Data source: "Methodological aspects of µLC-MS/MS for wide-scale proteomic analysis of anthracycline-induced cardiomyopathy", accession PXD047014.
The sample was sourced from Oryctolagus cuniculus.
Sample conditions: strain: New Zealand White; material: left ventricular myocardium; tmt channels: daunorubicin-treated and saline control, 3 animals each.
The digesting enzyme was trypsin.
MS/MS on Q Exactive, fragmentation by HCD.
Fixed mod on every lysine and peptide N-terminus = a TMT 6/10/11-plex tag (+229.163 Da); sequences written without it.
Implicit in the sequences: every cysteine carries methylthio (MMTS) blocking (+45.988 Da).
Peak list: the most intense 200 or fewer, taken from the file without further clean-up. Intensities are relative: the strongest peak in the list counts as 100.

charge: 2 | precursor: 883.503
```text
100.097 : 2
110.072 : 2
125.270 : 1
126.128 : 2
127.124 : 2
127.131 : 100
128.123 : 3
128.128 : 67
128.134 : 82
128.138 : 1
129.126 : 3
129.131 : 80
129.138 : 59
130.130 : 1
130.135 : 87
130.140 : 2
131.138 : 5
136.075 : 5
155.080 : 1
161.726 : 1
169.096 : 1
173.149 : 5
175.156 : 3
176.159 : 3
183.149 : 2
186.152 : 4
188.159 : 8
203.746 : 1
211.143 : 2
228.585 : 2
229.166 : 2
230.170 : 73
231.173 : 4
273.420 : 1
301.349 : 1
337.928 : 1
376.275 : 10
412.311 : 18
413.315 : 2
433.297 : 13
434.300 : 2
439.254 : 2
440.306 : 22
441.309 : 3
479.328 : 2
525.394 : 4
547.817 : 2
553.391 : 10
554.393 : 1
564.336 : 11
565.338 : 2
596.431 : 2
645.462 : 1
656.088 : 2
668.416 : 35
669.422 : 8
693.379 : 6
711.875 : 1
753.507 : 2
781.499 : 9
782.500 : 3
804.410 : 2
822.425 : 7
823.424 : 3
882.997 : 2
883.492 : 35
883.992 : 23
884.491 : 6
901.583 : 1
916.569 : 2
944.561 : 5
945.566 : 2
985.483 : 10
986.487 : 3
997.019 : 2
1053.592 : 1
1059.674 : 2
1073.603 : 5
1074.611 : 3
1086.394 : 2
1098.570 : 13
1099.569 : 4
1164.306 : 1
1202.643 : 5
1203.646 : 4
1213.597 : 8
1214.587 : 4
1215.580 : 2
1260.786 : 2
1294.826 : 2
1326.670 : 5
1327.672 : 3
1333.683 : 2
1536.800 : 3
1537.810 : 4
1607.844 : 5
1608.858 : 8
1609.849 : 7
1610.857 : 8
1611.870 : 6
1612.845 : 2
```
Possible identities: {"PIIDLYEEMGK": "very likely, 90%"}
Modified residues: only the fixed ones
Molecular formula: C75[13C]8H134N14[15N]2O23S
Species: Oryctolagus cuniculus
Neutral mass: 1764.991 Da
Matched peaks: 126.128 = reporter; 127.124 = reporter; 127.131 = reporter; 128.123 = reporter; 128.128 = reporter; 128.134 = reporter; 128.138 = reporter; 129.126 = reporter; 129.131 = reporter; 129.138 = reporter; 130.130 = reporter; 130.135 = reporter; 130.140 = reporter; 131.138 = reporter; 136.075 = immonium Y; 230.170 = tag ion; 231.173 = tag ion 13C; 376.275 = y(1)+; 412.311 = a(2)+; 413.315 = a(2)+ 13C; 433.297 = y(2)+; 434.300 = y(2)+ 13C; 440.306 = b(2)+; 441.309 = b(2)+ 13C; 525.394 = a(3)+; 553.391 = b(3)+; 554.393 = b(3)+ 13C; 564.336 = y(3)+; 565.338 = y(3)+ 13C; 668.416 = b(4)+; 669.422 = b(4)+ 13C; 693.379 = y(4)+; 711.875 = y(10)-NH3++; 753.507 = a(5)+; 781.499 = b(5)+; 782.500 = b(5)+ 13C; 804.410 = y(5)-H2O+; 822.425 = y(5)+; 823.424 = y(5)+ 13C; 883.492 = prec++; 883.992 = prec++ 13C; 884.491 = prec++ 13C2; 916.569 = a(6)+; 944.561 = b(6)+; 945.566 = b(6)+ 13C; 985.483 = y(6)+; 986.487 = y(6)+ 13C; 1073.603 = b(7)+; 1074.611 = b(7)+ 13C; 1098.570 = y(7)+; 1099.569 = y(7)+ 13C; 1202.643 = b(8)+; 1203.646 = b(8)+ 13C; 1213.597 = y(8)+; 1326.670 = y(9)+; 1327.672 = y(9)+ 13C; 1333.683 = b(9)+